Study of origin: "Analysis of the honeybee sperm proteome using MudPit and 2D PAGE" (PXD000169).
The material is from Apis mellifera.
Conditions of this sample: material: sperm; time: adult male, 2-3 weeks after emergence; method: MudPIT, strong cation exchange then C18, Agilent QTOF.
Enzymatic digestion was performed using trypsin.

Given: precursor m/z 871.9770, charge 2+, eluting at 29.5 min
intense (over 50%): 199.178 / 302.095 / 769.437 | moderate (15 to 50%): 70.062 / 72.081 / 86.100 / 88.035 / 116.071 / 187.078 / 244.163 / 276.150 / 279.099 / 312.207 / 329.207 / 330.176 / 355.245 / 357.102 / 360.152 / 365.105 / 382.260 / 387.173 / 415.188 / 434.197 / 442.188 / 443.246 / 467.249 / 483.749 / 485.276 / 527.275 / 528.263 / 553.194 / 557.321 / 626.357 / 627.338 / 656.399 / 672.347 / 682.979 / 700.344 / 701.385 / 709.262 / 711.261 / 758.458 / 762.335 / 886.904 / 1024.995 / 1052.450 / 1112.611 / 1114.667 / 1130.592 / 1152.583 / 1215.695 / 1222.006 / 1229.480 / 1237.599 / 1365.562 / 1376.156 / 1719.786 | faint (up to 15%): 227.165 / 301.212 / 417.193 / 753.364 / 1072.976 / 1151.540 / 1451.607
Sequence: DADILTFVVPHQFIK
Probability correct: 90%
Molecular formula: C83H127N19O22
Precursor error: -0.5 ppm
Explained intensity: 24%
Backbone bonds with an ion: 6 of 14
Order taken from the database: D1-A2, F7-V9, P10-K15
Peak annotations: 302.095 -> b3; 769.437 -> y6; 528.263 -> b5; 415.188 -> b4; 1215.695 -> y10; 187.078 -> b2; 1114.667 -> y9; 70.062 -> immonium P; 656.399 -> y11-NH3²⁺; 72.081 -> immonium V; 443.246 -> int(DILT)